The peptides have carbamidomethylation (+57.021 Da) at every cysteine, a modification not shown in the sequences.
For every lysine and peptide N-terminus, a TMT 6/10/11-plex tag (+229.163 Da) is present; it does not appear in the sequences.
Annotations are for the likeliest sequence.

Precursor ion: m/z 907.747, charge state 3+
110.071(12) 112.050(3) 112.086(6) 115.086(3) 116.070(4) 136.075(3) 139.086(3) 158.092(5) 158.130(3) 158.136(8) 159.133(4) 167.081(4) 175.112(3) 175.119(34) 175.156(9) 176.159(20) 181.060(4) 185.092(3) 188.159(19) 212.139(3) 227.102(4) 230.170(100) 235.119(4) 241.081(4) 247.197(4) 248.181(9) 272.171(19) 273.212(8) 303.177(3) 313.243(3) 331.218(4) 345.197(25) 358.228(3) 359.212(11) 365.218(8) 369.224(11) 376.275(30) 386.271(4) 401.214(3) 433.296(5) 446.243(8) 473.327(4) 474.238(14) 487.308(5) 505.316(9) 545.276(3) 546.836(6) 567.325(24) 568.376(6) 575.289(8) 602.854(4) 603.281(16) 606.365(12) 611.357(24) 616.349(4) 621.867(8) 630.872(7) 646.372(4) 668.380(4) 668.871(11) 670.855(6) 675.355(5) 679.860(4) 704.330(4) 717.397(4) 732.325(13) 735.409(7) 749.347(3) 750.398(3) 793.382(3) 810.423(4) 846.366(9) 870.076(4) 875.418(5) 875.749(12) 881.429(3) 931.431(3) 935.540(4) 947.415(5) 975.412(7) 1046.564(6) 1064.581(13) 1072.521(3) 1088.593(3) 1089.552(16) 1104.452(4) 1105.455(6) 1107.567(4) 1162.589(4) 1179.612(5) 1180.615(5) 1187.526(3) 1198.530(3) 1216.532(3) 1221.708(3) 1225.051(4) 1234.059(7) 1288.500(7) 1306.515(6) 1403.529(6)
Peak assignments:
mz,ion
376.28,y1
505.32,y2
606.37,y3
735.41,y4
546.84,y5(2+)
1221.71,y6
611.36,y6(2+)
668.38,y7(2+)
345.20,b1
474.24,b2
603.28,b3
732.33,b4
846.37,b5
975.41,b6
1104.45,b7
487.31,y2-18
717.40,y4-18
1288.50,b9-98
446.24,a2
575.29,a3
704.33,a4
947.42,a6
616.35,int(EKE)
230.17,cleaved tag
Candidates: {"DEEENEES[Phospho]DNEKETEK": "99%"}
Mods: phosphorylation on S8 | Chemical formula: C99[13C]12H177N23[15N]3O50P | Theoretical neutral mass: 2720.2158 Da | Matched intensity: 40% | Taxon: Homo sapiens | Precursor neutral mass: 2720.219 Da | Specificity: one end was not made by the enzyme | Order not fixed by the main ion series: S8-D9

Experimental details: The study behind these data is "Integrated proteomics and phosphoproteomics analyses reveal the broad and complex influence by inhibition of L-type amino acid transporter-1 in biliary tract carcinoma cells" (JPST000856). This sample is of Homo sapiens origin. Digested with trypsin. Which instrument? Q Exactive.